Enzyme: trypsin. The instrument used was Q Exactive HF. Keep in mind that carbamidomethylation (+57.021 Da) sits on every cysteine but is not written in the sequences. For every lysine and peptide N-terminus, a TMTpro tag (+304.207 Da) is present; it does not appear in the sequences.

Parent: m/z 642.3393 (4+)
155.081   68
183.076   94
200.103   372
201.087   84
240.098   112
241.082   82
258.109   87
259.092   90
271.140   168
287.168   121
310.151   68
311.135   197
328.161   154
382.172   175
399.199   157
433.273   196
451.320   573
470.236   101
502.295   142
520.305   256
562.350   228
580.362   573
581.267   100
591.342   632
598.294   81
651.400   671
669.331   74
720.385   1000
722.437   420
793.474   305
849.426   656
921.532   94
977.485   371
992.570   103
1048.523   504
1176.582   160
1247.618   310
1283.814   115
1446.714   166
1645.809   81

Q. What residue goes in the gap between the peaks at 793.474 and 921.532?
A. The spacing comes out at 128.058. That corresponds to glutamine (Q), residue mass 128.059.

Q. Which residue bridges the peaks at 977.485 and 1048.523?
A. The gap equals 71.038 and corresponds to alanine (A), which has a residue mass of 71.037.

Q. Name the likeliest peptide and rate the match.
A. QSAEEQAQAQAQAQAAAEK
Reliability: 99%

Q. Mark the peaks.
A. 183.076: internal AE-H2O, 200.103: internal QA, 201.087: internal AE, 240.098: internal EQ-H2O, 241.082: internal EE-H2O, 258.109: internal EQ, 259.092: internal EE, 271.140: internal AQA, 328.161: internal QAQ, 399.199: internal QAQA, 433.273: b1, 451.320: y1, 502.295: b2-H2O, 520.305: b2, 562.350: y2-H2O, 580.362: y2, 591.342: b3, 651.400: y3, 720.385: b4, 722.437: y4, 793.474: y5, 849.426: b5, 921.532: y6, 977.485: b6, 992.570: y7, 1048.523: b7, 1176.582: b8, 1247.618: b9, 1446.714: b11, 1645.809: b13

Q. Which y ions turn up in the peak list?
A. y1, y2, y3, y4, y5, y6 and y7.

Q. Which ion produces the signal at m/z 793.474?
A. m/z 793.474 = y5; the last 5 residues (AAAEK), charge 1+.